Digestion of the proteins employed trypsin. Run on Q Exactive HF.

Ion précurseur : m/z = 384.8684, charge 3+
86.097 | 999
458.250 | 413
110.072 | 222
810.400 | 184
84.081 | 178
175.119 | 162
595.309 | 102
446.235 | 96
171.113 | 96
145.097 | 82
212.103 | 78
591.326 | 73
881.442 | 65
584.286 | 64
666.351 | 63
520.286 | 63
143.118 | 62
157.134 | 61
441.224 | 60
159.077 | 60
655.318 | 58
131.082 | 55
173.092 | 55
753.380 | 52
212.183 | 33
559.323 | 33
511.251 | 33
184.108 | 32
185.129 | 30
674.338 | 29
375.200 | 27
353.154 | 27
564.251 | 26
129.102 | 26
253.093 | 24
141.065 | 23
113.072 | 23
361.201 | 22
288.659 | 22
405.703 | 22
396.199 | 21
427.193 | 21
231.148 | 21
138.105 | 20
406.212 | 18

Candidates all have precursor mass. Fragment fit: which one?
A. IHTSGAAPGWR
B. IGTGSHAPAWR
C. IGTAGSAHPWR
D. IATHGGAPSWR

C, i.e. IGTAGSAHPWR.

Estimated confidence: 99%
Fragment ions: 86.097 (Imm-L/I), 458.250 (y(3)), 110.072 (Imm-H), 810.400 (y(7)), 175.119 (y(1)), 595.309 (y(4)), 171.113 (b(2)), 145.097 (internal TA-28), 881.442 (y(8)), 666.351 (y(5)), 143.118 (a(2)), 441.224 (y(8)^2), 159.077 (internal GT), 131.082 (internal GT-28), 173.092 (internal TA), 753.380 (y(6)), 511.251 (y(10)-18^2), 353.154 (internal GSAH), 141.065 (internal GT-18), 361.201 (y(2)), 405.703 (y(7)^2)